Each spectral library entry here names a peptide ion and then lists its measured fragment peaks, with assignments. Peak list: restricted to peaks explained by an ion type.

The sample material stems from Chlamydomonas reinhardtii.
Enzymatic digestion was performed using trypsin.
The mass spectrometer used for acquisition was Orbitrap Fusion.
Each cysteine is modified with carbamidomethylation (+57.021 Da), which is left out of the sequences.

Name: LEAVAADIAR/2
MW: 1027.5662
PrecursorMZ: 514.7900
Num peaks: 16
72.081 31 imm(V)
84.045 5 imm(E-H2O)
86.097 100 imm(L/I)
102.055 9 imm(E)
143.117 6 int AV-CO
158.092 5 y1-NH3
171.114 5 int AV
175.119 23 y1
215.138 38 a2
243.133 38 b2
314.170 20 b3
359.239 7 y3
545.304 7 y5
616.339 44 y6
715.409 8 y7
786.445 45 y8
Confidence: 99%

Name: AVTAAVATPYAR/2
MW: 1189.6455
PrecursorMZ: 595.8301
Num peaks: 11
143.117 34 a2
171.112 60 b2
173.093 20 int TA
244.129 26 int TAA
325.186 18 b4-H2O
506.268 29 y4
607.320 30 y5
678.357 99 y6
777.426 100 y7
848.456 60 y8
919.489 22 y9
Confidence: 99%

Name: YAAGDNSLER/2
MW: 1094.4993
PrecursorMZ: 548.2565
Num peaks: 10
136.076 100 imm(Y)
175.119 16 y1
207.113 77 a2
235.107 47 b2
504.280 5 y4
618.320 25 y5
733.345 5 y6
790.371 46 y7
861.406 82 y8
932.440 17 y9
Confidence: 99%